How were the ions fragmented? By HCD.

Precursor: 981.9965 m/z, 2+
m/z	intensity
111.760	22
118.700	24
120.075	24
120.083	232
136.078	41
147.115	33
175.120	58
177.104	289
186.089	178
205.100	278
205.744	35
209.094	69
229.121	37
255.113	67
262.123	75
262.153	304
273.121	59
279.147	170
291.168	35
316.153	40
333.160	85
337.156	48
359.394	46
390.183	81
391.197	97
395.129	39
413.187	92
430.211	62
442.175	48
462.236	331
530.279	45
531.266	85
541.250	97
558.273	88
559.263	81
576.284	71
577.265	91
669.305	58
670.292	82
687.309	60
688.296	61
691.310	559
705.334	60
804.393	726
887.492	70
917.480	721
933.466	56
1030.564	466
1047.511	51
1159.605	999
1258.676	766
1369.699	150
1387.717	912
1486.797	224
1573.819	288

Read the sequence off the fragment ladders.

The precursor ion at m/z 981.9965 carries charge 2+, so its neutral mass is 1961.978 Da.

y series, read from the C-terminus, beginning at water plus a proton (19.018):
y1 175.120: +156.102 = R
y2 262.153: +87.033 = S
y3 391.197: +129.044 = E
y4 462.236: +71.039 = A
y5 577.265: +115.029 = D
y6 691.310: +114.045 = N
y8 917.480: +226.170 = possibly L/I + L/I
y9 1030.564: +113.084 = L/I
y11 1258.676: +228.112 = a gap consistent with D + L/I, or E + V, or M + P
y12 1387.717: +129.041 = E
y13 1486.797: +99.080 = V
y14 1573.819: +87.022 = S
From the end of the y ladder to the whole peptide (MH+): 389.17 = an unresolved gap

b series (read from the N-terminus; start 1.007, a proton):
b2 205.100: +204.093 = a gap consistent with F + G
b3 262.123: +57.023 = G
b4 390.183: +128.060 = Q
b6 576.284: +186.101 = a gap consistent with S + V
b7 705.334: +129.050 = E
b8 804.393: +99.059 = V
b ion 1159.605: +355.212 = an unresolved gap

Joining the ladders at b 804.393 and y 1030.564: 129.04 = E
Joining the ladders at b 1159.605 and y 917.480: 113.09 = L/I
Joining the ladders at b 1159.605 and y 691.310: 113.08 = L/I

That gives [204.093]GQSVEVELLLNDAESR; these steps do not settle the rest. I and L are not distinguished.

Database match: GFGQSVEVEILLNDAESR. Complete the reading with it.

204.093 Da is GF, whose residues add up to 204.090.
Peptide mass: 1961.969 Da (calculated).

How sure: 0.99
Ions assigned: 120.083 imm(F), 175.120 y1, 177.104 a2, 186.089 internal GQ, 205.100 b2, 229.121 internal VE, 255.113 internal GQS-18, 262.123 b3, 262.153 y2, 273.121 internal GQS, 316.153 internal SVE, 333.160 internal FGQ, 390.183 b4, 391.197 y3, 462.236 y4, 558.273 b6-18, 559.263 b6-17, 576.284 b6, 577.265 y5, 687.309 b7-18, 688.296 b7-17, 691.310 y6, 705.334 b7, 804.393 b8, 917.480 y8, 1030.564 y9, 1159.605 b11, 1258.676 y11, 1369.699 b13-17, 1387.717 y12, 1486.797 y13, 1573.819 y14